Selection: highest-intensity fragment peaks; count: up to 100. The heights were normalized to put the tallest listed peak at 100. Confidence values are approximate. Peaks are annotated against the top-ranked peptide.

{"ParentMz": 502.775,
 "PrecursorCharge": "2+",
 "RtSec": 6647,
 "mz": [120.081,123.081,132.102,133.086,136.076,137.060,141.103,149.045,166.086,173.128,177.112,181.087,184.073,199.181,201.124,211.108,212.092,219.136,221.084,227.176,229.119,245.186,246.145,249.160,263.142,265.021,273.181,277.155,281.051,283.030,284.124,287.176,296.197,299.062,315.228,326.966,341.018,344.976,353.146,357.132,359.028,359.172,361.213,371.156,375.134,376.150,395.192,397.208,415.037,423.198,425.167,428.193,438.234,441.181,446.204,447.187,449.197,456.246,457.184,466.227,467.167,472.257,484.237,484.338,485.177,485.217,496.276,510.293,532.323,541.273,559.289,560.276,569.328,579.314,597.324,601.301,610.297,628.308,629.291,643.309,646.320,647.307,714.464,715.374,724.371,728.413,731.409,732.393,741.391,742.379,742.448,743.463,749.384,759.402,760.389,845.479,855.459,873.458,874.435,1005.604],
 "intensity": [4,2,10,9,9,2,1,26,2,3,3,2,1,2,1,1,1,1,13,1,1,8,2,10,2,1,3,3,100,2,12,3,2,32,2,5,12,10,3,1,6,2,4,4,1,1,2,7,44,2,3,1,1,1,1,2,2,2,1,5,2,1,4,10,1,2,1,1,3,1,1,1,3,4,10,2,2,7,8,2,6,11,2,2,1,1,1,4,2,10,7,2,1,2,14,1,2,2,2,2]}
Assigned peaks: 120.081 Imm-F; 132.102 y1; 229.119 y2-NH3; 246.145 y2; 472.257 b4; 541.273 b5-H2O; 559.289 b5; 628.308 b6-H2O; 629.291 b6-NH3; 646.320 b6; 731.409 a7; 741.391 b7-H2O; 742.379 b7-NH3; 759.402 b7; 873.458 b8; 874.435 y8-NH3
Interpretation: LPNFSSLNL
How sure: 0.90
Lower-ranked matches: none
Formula: C46H73N11O14 | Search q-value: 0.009 | Measured neutral mass: 1003.535 Da | Order not shown by the fragments: L1-F4

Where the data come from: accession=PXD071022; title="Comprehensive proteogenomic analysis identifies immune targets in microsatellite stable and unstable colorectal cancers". This one is from Homo sapiens. The sample: material: primary tumor tissue (colon); clinical group: mucinous adenocarcinoma; extract: HLA class I peptides (W6/32 immunoprecipitation). A protease was not used on the sample before the peptides were measured. Spectra from Orbitrap Ascend.